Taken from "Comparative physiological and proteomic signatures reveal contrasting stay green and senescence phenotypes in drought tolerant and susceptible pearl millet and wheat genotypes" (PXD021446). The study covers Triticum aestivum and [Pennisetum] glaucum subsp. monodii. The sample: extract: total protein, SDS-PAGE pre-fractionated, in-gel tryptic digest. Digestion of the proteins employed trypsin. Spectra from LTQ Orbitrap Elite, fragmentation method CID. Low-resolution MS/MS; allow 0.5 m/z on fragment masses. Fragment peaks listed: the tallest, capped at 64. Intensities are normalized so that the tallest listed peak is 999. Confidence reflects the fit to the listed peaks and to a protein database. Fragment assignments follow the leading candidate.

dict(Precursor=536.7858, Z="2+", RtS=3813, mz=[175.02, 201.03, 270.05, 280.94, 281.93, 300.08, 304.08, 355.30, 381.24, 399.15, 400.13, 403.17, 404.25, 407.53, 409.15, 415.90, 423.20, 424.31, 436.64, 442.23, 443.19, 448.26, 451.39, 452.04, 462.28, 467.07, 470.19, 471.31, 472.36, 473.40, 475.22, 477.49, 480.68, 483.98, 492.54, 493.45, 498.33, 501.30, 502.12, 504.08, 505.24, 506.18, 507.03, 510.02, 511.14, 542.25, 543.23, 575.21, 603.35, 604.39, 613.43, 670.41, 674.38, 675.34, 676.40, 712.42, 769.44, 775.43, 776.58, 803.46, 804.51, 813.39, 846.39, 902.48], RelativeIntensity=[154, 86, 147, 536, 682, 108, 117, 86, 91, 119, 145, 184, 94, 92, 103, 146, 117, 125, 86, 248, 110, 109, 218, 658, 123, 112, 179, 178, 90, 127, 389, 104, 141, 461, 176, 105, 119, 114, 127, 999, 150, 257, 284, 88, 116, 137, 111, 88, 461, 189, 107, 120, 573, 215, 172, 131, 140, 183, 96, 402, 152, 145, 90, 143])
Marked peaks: y1+ 175.02; b3+ 270.05; y2+ 304.08; b4-H2O+ 381.24; b4+ 399.15; y3+ 403.17; b5+ 470.19; y5+ 603.35; y5+ isotope 604.39; b7+ 670.41; y6+ 674.38; y6+ isotope 675.34; b8+ 769.44; y7+ 803.46; y7+ isotope 804.51; y8+ 902.48
Peptide candidates: {"GLVEAAEVER": "99%"}
Formula: C45H77N13O17 | Calculated monoisotopic mass: 1071.5560 Da | Error: +0.9 ppm | Intensity explained: 27% | Backbone bonds with an ion: 7 of 9 | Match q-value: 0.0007 | Protein: Glycosyltransferase (LOC123141230, A0A3B5Z2G4) | Order not fixed by the main ion series: G1-L2, A6-E7